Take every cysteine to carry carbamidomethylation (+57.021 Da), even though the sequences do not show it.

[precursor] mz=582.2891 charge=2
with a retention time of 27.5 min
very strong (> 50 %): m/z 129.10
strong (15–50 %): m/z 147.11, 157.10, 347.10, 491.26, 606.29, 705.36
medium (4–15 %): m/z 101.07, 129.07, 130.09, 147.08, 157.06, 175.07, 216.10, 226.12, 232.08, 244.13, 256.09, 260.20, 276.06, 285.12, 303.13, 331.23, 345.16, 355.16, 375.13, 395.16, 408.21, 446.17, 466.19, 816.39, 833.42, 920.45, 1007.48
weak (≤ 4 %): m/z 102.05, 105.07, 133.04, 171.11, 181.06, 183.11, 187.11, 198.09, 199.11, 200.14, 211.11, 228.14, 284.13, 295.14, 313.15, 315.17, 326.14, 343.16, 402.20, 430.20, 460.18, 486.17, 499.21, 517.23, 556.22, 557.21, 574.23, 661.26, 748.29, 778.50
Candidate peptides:
- GVSSQVDCAIK (99%)
Modifications: only the fixed ones; Elemental formula: C47H82N14O18S; Theoretical neutral mass: 1162.5652 Da; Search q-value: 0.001; Neutral mass: 1162.564 Da; Order taken from the database: G1-V2
Fragment matches: 101.07: imm Q; 129.10: a(2); 130.09: y(1)-NH3; 133.04: imm C(cam); 147.08: internal SS-CO; 147.11: y(1); 157.06: internal SS-H2O; 157.10: b(2); 175.07: internal SS; 187.11: internal VS; 198.09: internal SQ-H2O; 200.14: internal QV-CO; 216.10: internal SQ; 226.12: b(3)-H2O; 228.14: internal QV; 232.08: internal CA; 244.13: b(3); 260.20: y(2); 276.06: internal DC; 285.12: internal SSQ-H2O; 303.13: internal SSQ; 313.15: b(4)-H2O; 315.17: internal SQV; 331.23: y(3); 343.16: internal QVD; 345.16: internal CAI; 347.10: internal DCA; 375.13: internal VDC; 402.20: internal VSSQ; 408.21: y(7)-H2O²⁺; 430.20: internal SQVD; 446.17: internal VDCA; 460.18: internal DCAI; 491.26: y(4); 606.29: y(5); 705.36: y(6); 816.39: y(7)-NH3; 833.42: y(7); 920.45: y(8); 1007.48: y(9)

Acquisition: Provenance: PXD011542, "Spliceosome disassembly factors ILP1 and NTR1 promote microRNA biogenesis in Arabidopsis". Sample species: Arabidopsis thaliana. Sample details: material: flowers; genotype: ILP1-GFP transgenic; treatment: pull-down with ILP1-GFP bait; extract: GFP-Trap immunoprecipitate. The proteins were cleaved with trypsin. Instrument: LTQ Orbitrap Elite, HCD.